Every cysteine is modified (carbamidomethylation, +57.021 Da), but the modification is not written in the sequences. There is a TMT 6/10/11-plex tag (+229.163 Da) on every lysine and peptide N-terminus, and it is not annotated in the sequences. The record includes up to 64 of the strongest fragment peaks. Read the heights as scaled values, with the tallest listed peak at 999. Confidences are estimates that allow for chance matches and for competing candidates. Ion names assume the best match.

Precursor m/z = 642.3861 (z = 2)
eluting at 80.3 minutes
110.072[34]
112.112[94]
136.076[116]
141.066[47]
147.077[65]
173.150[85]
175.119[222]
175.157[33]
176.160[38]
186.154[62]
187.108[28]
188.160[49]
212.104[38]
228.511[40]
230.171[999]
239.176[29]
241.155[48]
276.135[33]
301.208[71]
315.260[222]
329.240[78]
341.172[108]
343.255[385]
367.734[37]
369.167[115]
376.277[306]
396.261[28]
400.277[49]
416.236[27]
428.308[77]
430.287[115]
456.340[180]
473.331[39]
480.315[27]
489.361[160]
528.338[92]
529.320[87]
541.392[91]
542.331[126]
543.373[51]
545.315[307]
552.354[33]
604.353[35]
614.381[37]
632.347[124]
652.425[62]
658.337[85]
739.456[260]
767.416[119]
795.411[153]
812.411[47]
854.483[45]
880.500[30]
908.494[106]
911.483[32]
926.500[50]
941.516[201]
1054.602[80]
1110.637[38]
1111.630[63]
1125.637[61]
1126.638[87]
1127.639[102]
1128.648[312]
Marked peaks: 376.277 [y1 +K], 489.361 [y2 +L], 652.425 [y3 +Y], 739.456 [y4 +S], 854.483 [y5 +D], 941.516 [y6 +S], 343.255 [b1 +L], 430.287 [b2 +S], 545.315 [b3 +D], 632.347 [b4 +S], 795.411 [b5 +Y], 908.494 [b6 +L], 315.260 [a1], 604.353 [a4], 767.416 [a5], 880.500 [a6], 136.076 [immonium Y], 230.171 [whole tag]
Rank 1: LSDSYLK (firm)
Modifications: only the fixed ones
Precursor mass error: +3.0 ppm
Explained intensity: 53%
Bond coverage: 6 of 6
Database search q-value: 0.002
From protein: rRNA biogenesis protein RRP5 (RRP5, Q05022)
Residues: 1209-1215
Precursor neutral mass: 1282.758 Da
Residues whose order the peaks leave open: none

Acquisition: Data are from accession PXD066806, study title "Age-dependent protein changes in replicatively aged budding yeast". organism=Saccharomyces cerevisiae. The sample: strain: BY4743 (diploid); material: isolated nuclei. Digested with trypsin. The instrument in this experiment was Q Exactive.